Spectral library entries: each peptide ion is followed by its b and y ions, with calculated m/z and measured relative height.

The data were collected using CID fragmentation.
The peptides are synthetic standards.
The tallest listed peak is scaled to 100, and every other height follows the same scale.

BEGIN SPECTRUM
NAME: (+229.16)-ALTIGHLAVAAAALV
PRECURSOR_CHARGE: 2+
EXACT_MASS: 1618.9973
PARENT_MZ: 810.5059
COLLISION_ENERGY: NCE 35
  1176.730=1 b10
  1105.693=3 b9
  1006.625=1 b8
  935.588=1 b7
  751.966=24 b14++
  695.424=100 b13++
  659.906=59 b12++
  624.387=27 b11++
  588.869=9 b10++
  553.340=9 y12++
  503.816=5 b8++
  468.297=2 b7++
END SPECTRUM

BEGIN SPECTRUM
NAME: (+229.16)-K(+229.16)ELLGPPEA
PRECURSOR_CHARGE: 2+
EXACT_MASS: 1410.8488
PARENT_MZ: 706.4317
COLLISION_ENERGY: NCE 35
  1096.713=4 b6
  999.660=67 b5
  942.639=54 b4
  829.555=21 b3
  825.435=1 y8
  716.471=13 b2
  696.393=2 y7
  661.908=100 b8++
  597.387=6 b7++
  587.428=12 b1
  583.309=9 y6
  548.860=63 b6++
  500.334=45 b5++
  471.823=45 b4++
  470.225=15 y5
  413.203=50 y4
  316.150=16 y3
END SPECTRUM

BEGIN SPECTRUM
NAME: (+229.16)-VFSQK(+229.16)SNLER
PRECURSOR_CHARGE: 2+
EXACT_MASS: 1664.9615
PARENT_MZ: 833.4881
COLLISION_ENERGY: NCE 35
  1491.857=91 b9
  1362.815=6 b8
  1337.737=100 y9
  1249.730=8 b7
  1190.669=48 y8
  1135.688=9 b6
  1103.637=17 y7
  1048.656=21 b5
  975.578=15 y6
  746.432=44 b9++
  691.398=14 b4
  681.911=33 b8++
  669.372=37 y9++
  625.369=15 b7++
  618.321=18 y5
  595.838=11 y8++
  568.347=5 b6++
  563.339=12 b3
  531.289=7 y4
  524.831=7 b5++
  488.293=5 y6++
  476.307=25 b2
  417.246=4 y3
  329.239=33 b1
  304.162=4 y2
END SPECTRUM

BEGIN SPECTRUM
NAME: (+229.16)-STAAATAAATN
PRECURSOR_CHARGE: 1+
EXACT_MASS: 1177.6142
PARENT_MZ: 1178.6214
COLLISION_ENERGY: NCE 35
  1046.568=44 b10
  945.520=87 b9
  874.483=100 b8
  803.446=54 b7
  732.409=43 b6
  631.361=37 b5
  560.324=27 b4
  489.287=13 b3
  418.250=4 b2
END SPECTRUM